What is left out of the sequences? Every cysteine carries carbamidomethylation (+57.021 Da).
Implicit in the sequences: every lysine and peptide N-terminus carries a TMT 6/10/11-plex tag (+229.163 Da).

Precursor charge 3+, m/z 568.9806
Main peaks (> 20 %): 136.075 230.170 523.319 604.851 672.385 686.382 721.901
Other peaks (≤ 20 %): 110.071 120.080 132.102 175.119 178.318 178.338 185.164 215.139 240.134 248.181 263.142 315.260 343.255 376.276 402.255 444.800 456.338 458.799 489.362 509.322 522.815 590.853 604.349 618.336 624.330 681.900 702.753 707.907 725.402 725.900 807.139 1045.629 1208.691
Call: KSEIEYYAML
ID confidence: near certain
Chemical formula: C73[13C]8H127N13[15N]2O22S
Theoretical neutral mass: 1703.9210 Da
Matched intensity: 69%
Bonds covered: 7 of 9
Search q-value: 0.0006
Source protein: Large ribosomal subunit protein eL30 (RPL30, P62888)
Species: Homo sapiens
Precursor neutral mass: 1703.920 Da
Cleavage: one end was not made by the enzyme
Residues whose order the peaks leave open: K1-E3
Annotated peaks:
  132.102 y1
  136.075 imm Y
  230.170 intact tag
  263.142 y2
  402.255 b3++
  458.799 b4++
  523.319 b5++
  604.851 b6++
  686.382 b7++
  721.901 b8++
  1045.629 b5
  1208.691 b6

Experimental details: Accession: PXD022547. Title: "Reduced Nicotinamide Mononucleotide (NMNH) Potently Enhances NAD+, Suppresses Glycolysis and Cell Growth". The sample material stems from Homo sapiens. Proteins were proteolysed with trypsin. Measured on Orbitrap Fusion Lumos (HCD).